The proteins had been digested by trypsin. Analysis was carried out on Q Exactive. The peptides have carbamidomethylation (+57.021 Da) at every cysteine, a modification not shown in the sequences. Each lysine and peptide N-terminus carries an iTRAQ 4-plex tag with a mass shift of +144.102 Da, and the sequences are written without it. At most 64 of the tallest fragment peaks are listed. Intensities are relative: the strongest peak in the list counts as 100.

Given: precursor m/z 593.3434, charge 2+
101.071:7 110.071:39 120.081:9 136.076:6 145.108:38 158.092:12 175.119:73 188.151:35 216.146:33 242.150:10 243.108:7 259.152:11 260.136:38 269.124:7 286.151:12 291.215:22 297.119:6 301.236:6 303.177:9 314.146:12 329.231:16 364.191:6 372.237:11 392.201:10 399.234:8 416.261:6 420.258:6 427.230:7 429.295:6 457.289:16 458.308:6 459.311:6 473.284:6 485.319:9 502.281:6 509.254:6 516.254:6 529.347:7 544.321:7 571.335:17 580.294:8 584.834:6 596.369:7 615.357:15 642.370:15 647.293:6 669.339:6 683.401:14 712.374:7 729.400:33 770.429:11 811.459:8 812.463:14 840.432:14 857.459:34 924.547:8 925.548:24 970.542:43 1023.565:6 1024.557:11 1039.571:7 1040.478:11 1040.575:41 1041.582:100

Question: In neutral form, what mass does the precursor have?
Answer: 1184.672 Da, calculated as (m/z − 1.00728) × 2.

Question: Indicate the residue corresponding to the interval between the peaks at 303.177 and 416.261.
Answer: Here the gap is 113.084, a match for leucine or isoleucine (L/I) with its residue mass of 113.084.

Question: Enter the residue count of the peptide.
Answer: A total of 9 residues.

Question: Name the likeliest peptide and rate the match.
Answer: ALQNAQLQR
Probability: 99%
Alternatives: nothing close

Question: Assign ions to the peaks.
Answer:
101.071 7 imm(Q)
110.071 39 unknown
120.081 9 unknown
136.076 6 unknown
145.108 38 tag ion
158.092 12 y1-NH3
175.119 73 y1
188.151 35 a1
216.146 33 b1
242.150 10 internal-LQ
243.108 7 internal-QN
259.152 11 unknown
260.136 38 unknown
269.124 7 unknown
286.151 12 y2-NH3
291.215 22 unknown
297.119 6 unknown
301.236 6 a2
303.177 9 y2
314.146 12 internal-QNA
329.231 16 b2
364.191 6 unknown
372.237 11 unknown
392.201 10 unknown
399.234 8 y3-NH3
416.261 6 y3
420.258 6 unknown
427.230 7 internal-LQNA
429.295 6 a3
457.289 16 b3
458.308 6 unknown
459.311 6 unknown
473.284 6 unknown
485.319 9 unknown
502.281 6 unknown
509.254 6 unknown
516.254 6 unknown
529.347 7 unknown
544.321 7 y4
571.335 17 b4
580.294 8 unknown
584.834 6 p-NH3^2
596.369 7 unknown
615.357 15 y5
642.370 15 b5
647.293 6 unknown
669.339 6 unknown
683.401 14 unknown
712.374 7 y6-NH3
729.400 33 y6
770.429 11 b6
811.459 8 unknown
812.463 14 unknown
840.432 14 y7-NH3
857.459 34 y7
924.547 8 unknown
925.548 24 unknown
970.542 43 y8
1023.565 6 unknown
1024.557 11 unknown
1039.571 7 unknown
1040.478 11 unknown
1040.575 41 unknown
1041.582 100 unknown

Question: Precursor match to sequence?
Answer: The computed m/z is 593.3447; the error is therefore -2.1 ppm.